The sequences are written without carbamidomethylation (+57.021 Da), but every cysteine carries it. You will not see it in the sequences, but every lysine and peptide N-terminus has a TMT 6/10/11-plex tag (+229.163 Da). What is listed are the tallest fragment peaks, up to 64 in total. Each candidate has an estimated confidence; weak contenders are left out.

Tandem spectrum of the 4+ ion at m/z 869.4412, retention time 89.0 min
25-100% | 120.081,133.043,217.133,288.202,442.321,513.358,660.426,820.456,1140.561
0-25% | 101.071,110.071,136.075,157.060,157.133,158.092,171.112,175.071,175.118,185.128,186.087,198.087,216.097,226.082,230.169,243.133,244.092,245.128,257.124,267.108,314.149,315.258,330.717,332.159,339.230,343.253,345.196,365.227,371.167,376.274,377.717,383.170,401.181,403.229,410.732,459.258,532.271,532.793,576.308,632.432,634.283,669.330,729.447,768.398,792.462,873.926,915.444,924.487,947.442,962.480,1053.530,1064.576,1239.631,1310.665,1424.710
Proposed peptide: LVAFCPFSSSQVALENANAVSEGVVHEDLR
Assignment confidence: 99%
Competing matches: none
PTMs: only the fixed ones
Chemical formula: C149[13C]4H241N40[15N]O49S
Calculated monoisotopic mass: 3473.7452 Da
Precursor mass error: -2.7 ppm
Explained intensity: 87%
Precursor neutral mass: 3473.736 Da
Order taken from the database: P6-F7, S8-A17, G23-V24
Peak identities: y1 +R = 175.118, y2 +L = 288.202, y3 +D = 403.229, y4 +E = 532.271, y5 +H = 669.330, y6 +V = 768.398, y8 +GV = 924.487, y9 +E = 1053.530, y10 +S = 1140.561, y11 +V = 1239.631, y12 +A = 1310.665, y13 +N = 1424.710, b1 +L = 343.253, b2 +V = 442.321, b3 +A = 513.358, b4 +F = 660.426, b5 +C = 820.456, b7 +PF = 1064.576, y1-NH3 = 158.092, a1 = 315.258, a4 = 632.432, a5 = 792.462, int SS-H2O = 157.060, int AL-CO = 157.133, int VA = 171.112, int SS = 175.071, int AL = 185.128, int NA = 186.087, int SQ-H2O = 198.087, int SQ = 216.097, int PF-CO = 217.133, int EN-H2O = 226.082, int LE = 243.133, int EN = 244.092, int PF = 245.128, int ANA = 257.124, int HE = 267.108, int PFS-H2O = 314.149, int PFS = 332.159, int NANA = 371.167, int PFSSSQ = 634.283, imm. Q = 101.071, imm. H = 110.071, imm. F = 120.081, imm. C(cam) = 133.043, cleaved tag = 230.169

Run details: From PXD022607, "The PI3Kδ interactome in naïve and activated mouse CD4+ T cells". The sample was obtained from Mus musculus. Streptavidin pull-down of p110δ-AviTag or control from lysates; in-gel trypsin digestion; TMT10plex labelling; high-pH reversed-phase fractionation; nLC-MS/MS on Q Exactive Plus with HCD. The sample was digested using trypsin. Recorded with HCD fragmentation (instrument: Q Exactive Plus).